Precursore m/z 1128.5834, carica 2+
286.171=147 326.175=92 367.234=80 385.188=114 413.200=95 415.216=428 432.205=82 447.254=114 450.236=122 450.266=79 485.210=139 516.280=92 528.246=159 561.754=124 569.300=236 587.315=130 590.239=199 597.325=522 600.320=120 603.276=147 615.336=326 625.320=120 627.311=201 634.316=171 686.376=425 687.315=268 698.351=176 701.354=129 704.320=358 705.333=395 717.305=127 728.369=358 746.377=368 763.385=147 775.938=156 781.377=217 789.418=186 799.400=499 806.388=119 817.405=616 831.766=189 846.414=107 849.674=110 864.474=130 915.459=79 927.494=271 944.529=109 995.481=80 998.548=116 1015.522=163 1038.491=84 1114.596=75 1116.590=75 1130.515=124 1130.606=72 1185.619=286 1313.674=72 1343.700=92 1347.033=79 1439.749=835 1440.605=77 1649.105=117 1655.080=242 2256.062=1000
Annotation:
ion	m/z
y4	447.254
y8	927.494
y14	1439.749
b6	615.336
b7	746.377
b8	817.405
b3-H2O	326.175
b4-H2O	413.200
b6-H2O	597.325
b7-H2O	728.369
b8-H2O	799.400
a8	789.418
Possible identities:
1. LTESLAMAPASAVSGLYFSNVK	60%
2. another sequence or form	40%
Precursor neutral mass: 2255.152 Da

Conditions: Taxon: Mus musculus. Recorded for this sample: material: sperm from caudal epididymis; time: 8 weeks old; multiplexed genotypes: Tmem232 knockout and wild type. Proteins were proteolysed with trypsin. Spectra from timsTOF Pro. Where isotope peaks gave a fragment's charge, it was converted to its singly charged m/z.